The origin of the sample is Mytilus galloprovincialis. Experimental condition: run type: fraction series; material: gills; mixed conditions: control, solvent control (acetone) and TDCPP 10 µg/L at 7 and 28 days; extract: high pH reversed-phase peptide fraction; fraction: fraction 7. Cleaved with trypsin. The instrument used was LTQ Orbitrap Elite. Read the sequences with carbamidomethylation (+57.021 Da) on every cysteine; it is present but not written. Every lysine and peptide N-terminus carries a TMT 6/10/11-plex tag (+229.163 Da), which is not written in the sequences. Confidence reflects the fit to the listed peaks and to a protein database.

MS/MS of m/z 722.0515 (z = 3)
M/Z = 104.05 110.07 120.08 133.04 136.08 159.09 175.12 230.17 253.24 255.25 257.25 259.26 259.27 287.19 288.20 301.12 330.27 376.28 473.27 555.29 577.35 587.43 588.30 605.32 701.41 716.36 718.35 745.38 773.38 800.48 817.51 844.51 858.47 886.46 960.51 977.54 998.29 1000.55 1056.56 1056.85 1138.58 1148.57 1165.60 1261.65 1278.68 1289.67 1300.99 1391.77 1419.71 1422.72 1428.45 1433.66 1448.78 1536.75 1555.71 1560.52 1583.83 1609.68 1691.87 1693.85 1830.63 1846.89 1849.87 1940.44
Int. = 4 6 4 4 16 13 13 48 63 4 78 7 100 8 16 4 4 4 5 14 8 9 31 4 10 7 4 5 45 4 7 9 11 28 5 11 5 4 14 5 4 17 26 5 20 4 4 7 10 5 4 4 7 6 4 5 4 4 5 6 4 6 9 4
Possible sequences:
#1 GWDQGLLGMCVGEKR, probability 99%
Mods: only the fixed ones; Calculated mass: 2163.1335 Da; Error: -0.4 ppm; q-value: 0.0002
Fragment matches:
- 104.05: immonium M
- 133.04: immonium C(cam)
- 159.09: immonium W
- 175.12: y1
- 230.17: tag ion
- 287.19: b1
- 301.12: int. DQG
- 473.27: b2
- 588.30: b3
- 701.41: y4-NH3
- 716.36: b4
- 745.38: a5
- 773.38: b5
- 800.48: y5-NH3
- 817.51: y5
- 858.47: a6
- 886.46: b6
- 960.51: y6-NH3
- 977.54: y6
- 1056.56: b8
- 1148.57: y8-NH3
- 1165.60: y8
- 1261.65: y9-NH3
- 1278.68: y9
- 1391.77: y10
- 1448.78: y11
- 1691.87: y13